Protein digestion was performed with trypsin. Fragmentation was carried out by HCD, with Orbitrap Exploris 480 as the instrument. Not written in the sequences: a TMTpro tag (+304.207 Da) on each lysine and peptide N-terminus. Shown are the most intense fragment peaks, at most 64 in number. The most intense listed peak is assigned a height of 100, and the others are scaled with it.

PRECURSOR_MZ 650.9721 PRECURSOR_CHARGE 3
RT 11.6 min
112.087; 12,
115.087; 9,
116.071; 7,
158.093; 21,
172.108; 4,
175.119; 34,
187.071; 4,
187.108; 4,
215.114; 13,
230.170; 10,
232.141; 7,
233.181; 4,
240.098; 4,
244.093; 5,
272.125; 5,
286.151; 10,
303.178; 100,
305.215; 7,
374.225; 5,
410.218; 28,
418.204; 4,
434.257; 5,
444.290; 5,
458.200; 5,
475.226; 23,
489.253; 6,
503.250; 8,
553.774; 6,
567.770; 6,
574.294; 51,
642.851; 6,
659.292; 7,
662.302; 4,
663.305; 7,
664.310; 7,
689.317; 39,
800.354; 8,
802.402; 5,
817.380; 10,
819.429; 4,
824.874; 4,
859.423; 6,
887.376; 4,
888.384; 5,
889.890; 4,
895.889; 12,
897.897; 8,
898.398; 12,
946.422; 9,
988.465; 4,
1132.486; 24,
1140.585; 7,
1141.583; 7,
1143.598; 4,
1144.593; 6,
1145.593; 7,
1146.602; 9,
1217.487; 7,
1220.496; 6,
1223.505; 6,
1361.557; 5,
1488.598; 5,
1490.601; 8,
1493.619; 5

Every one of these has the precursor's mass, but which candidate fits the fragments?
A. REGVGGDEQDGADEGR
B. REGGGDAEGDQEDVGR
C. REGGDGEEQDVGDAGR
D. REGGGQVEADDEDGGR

C fits best. b and y ion matches: 4 for A, 4 for B, 17 for C and 4 for D.

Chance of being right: 99%
Peak identities: y1 +R at 175.119, y2 +G at 232.141, y3 +A at 303.178, y4 +D at 418.204, y5 +G at 475.226, y6 +V at 574.294, y7 +D at 689.317, y8 +Q at 817.380, y9 +E at 946.422, y11 +GE at 1132.486, y14 +GGD at 1361.557, y15 +E at 1490.601, b5 at 819.429, b5++ at 410.218, b7++ +GE at 503.250, b8++ +E at 567.770, b13++ at 824.874, y1-NH3 at 158.093, y2-NH3 at 215.114, y3-NH3 at 286.151, y5-NH3 at 458.200, y8-NH3 at 800.354, b5-NH3 at 802.402, b6-NH3 at 859.423, b7-NH3 at 988.465, EG internal at 187.071, QD internal at 244.093, DVG internal at 272.125, imm(R-NH3) at 112.087, whole tag at 305.215